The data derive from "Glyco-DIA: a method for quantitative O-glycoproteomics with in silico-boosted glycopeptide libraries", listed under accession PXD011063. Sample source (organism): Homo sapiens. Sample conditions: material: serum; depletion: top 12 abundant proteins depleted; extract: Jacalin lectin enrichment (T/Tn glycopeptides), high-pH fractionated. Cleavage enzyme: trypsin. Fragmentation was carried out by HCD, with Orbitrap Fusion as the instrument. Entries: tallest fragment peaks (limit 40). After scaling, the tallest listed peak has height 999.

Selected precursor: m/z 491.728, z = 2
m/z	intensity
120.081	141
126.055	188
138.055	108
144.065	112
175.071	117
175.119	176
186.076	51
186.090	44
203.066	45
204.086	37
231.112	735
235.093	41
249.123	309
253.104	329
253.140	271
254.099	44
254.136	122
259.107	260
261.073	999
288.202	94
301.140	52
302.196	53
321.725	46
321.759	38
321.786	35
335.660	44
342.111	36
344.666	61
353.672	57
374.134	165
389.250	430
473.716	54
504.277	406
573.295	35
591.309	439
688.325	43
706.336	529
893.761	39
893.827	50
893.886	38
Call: EFDSDTLR
Confidence in the match: confident
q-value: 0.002; Protein: Protein disulfide-isomerase A4 (PDIA4, P13667); Residues: 492-499; Neutral mass: 981.441 Da; Residues the ladder does not order: E1-F2
Ion assignments: 120.081 [imm F]; 175.071 [DS-CO internal]; 175.119 [y1]; 203.066 [DS internal]; 249.123 [a2]; 259.107 [b2-H2O]; 288.202 [y2]; 344.666 [y6-H2O²⁺]; 353.672 [y6²⁺]; 374.134 [b3-H2O]; 389.250 [y3]; 504.277 [y4]; 573.295 [y5-H2O]; 591.309 [y5]; 688.325 [y6-H2O]; 706.336 [y6]